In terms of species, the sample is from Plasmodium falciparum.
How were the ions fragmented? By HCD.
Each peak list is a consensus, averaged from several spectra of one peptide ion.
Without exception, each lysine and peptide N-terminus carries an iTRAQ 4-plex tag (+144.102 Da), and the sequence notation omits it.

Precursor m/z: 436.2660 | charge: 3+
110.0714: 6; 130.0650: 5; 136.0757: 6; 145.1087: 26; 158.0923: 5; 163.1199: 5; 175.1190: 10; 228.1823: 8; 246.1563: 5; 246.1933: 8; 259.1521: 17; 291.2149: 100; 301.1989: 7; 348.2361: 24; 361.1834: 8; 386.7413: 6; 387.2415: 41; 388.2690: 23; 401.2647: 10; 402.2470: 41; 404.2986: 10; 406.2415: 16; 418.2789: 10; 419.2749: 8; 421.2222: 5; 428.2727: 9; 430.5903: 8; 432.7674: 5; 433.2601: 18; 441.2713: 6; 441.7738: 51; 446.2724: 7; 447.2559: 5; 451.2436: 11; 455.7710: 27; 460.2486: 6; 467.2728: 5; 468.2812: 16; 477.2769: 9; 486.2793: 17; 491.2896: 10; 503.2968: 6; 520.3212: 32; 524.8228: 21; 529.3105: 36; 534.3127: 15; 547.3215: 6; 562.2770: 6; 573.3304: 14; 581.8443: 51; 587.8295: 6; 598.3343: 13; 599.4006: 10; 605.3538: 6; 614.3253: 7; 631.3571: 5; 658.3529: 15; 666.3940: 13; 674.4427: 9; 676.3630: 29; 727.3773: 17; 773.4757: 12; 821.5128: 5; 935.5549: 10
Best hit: NINFNLKR, probability 0.90
Modifications: only the fixed ones | Elemental formula: C53[13C]6H99N17[15N]2O14 | Calculated mass: 1305.7761 Da | Share of listed intensity explained: 15% | Order not fixed by the main ion series: N5-K7
Fragment matches:
175.1190 y1
674.4427 y4
821.5128 y5
935.5549 y6
468.2812 y6 2+
524.8228 y7 2+
259.1521 b1
486.2793 b3
158.0923 y1-NH3
430.5903 parent-NH3 3+
145.1087 whole tag